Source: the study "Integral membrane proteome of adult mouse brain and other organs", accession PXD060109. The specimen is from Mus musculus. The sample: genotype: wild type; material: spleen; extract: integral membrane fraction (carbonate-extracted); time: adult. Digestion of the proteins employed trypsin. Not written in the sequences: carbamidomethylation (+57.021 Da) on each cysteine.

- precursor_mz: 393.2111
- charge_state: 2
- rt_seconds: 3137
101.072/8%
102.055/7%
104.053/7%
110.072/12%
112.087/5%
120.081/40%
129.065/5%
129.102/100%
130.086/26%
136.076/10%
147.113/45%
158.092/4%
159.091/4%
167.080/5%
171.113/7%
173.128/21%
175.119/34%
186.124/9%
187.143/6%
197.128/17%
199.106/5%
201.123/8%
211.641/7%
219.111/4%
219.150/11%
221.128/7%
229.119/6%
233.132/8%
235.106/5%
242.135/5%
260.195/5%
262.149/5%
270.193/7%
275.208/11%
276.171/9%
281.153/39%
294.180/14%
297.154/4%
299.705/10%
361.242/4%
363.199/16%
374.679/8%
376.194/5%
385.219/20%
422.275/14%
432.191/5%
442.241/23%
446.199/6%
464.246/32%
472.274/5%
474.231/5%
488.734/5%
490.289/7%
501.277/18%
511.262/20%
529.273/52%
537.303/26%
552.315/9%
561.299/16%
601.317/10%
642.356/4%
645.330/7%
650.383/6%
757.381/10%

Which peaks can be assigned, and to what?
| m/z | ion |
|---|---|
| 175.12 | y1+ |
| 262.15 | y2+ |
| 363.20 | y3+ |
| 464.25 | y4+ |
| 561.30 | y5+ |
| 281.15 | y5++ |
| 158.09 | y1-NH3+ |
| 197.13 | a2+ |
| 294.18 | a3+ |
| 101.07 | immonium Q |
| 112.09 | immonium R-NH3 |

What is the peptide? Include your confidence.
{"[Gln->pyro-Glu]-QLPTTSR": "very strong"}